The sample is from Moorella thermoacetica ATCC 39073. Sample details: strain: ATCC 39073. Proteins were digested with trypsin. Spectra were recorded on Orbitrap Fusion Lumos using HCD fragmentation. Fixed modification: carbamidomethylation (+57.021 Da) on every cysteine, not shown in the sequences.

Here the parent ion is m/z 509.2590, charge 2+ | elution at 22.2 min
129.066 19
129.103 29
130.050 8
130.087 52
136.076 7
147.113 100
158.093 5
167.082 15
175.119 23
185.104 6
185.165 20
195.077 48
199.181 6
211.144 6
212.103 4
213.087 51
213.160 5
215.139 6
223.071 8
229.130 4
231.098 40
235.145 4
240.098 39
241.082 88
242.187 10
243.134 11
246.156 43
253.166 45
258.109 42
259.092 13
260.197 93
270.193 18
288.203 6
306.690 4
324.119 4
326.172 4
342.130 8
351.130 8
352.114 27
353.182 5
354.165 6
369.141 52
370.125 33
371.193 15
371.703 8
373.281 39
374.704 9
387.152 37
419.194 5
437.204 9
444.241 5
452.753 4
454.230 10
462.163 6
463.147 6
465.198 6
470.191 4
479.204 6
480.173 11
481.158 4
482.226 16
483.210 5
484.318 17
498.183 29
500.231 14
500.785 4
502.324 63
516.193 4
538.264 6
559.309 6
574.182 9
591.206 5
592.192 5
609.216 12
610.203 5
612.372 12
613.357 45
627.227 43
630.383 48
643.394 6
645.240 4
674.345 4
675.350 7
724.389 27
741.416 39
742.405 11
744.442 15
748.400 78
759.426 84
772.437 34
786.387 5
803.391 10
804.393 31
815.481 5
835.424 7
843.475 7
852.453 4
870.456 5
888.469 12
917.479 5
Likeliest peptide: EEEQEIIK
Match probability: 99%
Modifications: none
Formula: C43H72N10O18
Calculated mass: 1016.5026 Da
Intensity explained: 58%
Backbone bonds with an ion: 7 of 7
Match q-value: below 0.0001
Measured neutral mass: 1016.503 Da
Order not fixed by the main ion series: none
Explained peaks: y1 147.11, y2 260.20, y3 373.28, y4 502.32, y5 630.38, y6 759.43, y7 888.47, b2 259.09, b4 516.19, b5 645.24, y1-H2O 129.10, y1-NH3 130.09, y2-H2O 242.19, y4-H2O 484.32, y5-H2O 612.37, y5-NH3 613.36, y5-H2O++ 306.69, y6-H2O 741.42, y6-NH3 742.41, y6-NH3++ 371.70, y7-H2O 870.46, b2-H2O 241.08, b3-H2O 370.13, b4-H2O 498.18, b5-H2O 627.23, a2 231.10, internal-EI-CO 215.14, internal-EQ-H2O 240.10, internal-EI 243.13, internal-EQ 258.11, internal-QEI-H2O 353.18, internal-EEQ-H2O 369.14, internal-QEI 371.19, internal-EEQ 387.15